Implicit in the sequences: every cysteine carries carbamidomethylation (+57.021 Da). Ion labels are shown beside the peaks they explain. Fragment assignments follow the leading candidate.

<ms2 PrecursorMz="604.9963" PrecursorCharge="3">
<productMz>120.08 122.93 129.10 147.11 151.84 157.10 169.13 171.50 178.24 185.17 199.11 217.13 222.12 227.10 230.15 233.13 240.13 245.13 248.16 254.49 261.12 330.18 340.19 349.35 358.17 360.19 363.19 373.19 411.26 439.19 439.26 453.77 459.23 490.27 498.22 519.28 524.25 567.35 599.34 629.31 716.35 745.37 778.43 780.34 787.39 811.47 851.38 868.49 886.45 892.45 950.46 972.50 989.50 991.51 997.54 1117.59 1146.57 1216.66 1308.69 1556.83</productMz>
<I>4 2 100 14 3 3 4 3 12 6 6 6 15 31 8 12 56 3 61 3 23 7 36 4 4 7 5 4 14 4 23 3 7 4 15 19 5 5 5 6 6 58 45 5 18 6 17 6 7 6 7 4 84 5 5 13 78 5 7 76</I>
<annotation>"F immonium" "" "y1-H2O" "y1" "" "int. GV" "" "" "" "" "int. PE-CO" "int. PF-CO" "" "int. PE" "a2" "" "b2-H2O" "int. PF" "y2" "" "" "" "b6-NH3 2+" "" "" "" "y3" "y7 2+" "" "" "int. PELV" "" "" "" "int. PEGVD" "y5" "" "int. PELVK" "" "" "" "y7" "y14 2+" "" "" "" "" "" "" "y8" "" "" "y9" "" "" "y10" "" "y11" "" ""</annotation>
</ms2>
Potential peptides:
1. EKPELVKPFPEGVDTK, high
Modifications: none
Chemical formula: C83H133N19O26
Theoretical neutral mass: 1811.9669 Da
Mass error: +0.1 ppm
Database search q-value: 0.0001

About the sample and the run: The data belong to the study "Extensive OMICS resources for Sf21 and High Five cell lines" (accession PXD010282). Species in the dataset: Spodoptera frugiperda and Trichoplusia ni. Experimental condition: strain: High Five; material: cells; extract: tryptic peptides, high pH reversed-phase prefractionated; method: MaxQuant Andromeda peak list, HCD FTMS. The proteins were cleaved with trypsin. These are deconvoluted peaks, so an ion of higher charge, the precursor included, can appear at its 1+ m/z.